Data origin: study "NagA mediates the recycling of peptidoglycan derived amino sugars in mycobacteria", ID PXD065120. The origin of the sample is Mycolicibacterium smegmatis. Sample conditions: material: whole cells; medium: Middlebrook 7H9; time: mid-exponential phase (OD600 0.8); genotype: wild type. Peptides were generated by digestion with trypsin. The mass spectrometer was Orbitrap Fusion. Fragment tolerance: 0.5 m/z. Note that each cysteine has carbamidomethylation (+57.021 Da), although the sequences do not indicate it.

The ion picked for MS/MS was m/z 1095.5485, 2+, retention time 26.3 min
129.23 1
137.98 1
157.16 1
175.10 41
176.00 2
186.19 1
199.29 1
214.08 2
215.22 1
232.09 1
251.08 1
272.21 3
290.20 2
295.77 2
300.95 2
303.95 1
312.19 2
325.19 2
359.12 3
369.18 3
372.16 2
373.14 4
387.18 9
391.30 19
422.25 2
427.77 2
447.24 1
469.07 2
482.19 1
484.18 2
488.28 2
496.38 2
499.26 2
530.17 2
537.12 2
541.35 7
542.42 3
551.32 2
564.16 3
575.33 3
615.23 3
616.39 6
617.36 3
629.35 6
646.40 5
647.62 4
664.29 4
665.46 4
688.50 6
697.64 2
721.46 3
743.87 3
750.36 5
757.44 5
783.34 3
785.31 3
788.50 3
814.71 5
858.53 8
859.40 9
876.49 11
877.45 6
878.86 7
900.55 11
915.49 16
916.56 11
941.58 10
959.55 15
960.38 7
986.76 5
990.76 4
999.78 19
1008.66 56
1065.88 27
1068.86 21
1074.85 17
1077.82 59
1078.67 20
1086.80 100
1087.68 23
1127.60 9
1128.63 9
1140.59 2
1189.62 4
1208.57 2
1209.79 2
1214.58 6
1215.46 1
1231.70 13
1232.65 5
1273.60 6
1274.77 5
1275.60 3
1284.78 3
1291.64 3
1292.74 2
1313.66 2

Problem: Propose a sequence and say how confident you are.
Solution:
#1 RTEPHERPLDGTPVVDTDR [0.99]

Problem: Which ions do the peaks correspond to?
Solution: 175.10: y1, 272.21: y2-H2O, 369.18: b3-H2O, 387.18: b3, 391.30: y3, 484.18: b4, 750.36: b6, 900.55: b16²⁺, 941.58: y9-H2O, 959.55: y9, 960.38: y9+i, 1008.66: b18²⁺ or y18-H2O²⁺, 1074.85: y10, 1086.80: precursor-H2O²⁺, 1214.58: b10-NH3, 1215.46: b10-NH3+i, 1231.70: b10, 1232.65: b10+i, 1284.78: y12

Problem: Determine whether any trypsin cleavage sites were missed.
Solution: Yes; the enzyme missed 1, after R1.